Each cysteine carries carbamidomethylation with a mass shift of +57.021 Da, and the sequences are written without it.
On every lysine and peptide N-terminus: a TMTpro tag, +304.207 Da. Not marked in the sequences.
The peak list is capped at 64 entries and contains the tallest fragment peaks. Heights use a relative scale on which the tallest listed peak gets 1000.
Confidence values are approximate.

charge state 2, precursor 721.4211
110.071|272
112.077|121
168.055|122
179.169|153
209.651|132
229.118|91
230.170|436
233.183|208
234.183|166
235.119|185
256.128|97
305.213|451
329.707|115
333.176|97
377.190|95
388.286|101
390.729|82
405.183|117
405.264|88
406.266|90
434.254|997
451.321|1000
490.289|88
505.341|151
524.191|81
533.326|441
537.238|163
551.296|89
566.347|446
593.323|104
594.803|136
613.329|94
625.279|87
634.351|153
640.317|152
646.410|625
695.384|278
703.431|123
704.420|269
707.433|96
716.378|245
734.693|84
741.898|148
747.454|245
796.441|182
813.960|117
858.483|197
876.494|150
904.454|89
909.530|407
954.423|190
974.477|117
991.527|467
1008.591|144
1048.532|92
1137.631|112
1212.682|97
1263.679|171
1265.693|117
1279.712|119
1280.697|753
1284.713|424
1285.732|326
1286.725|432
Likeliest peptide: EVLTEDK [very strong]
Modified residues: only the fixed ones
Elemental formula: C51[13C]14H110N10[15N]4O21
Calculated mass: 1440.8321 Da
Precursor error: -3.1 ppm
Intensity explained: 43%
Protein: Ubiquitin-like modifier-activating enzyme 1 (UBA1, P22314)
Organism: Homo sapiens
Measured neutral mass: 1440.828 Da
What each peak is: 451.321 y1, 566.347 y2, 695.384 y3, 796.441 y4, 909.530 y5, 1008.591 y6, 434.254 b1, 533.326 b2, 646.410 b3, 747.454 b4, 876.494 b5, 991.527 b6, 858.483 b5-H2O, 406.266 a1, 305.213 whole tag

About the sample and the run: Sample: Homo sapiens. Proteolytic enzyme: trypsin. Acquired on Orbitrap Astral with HCD.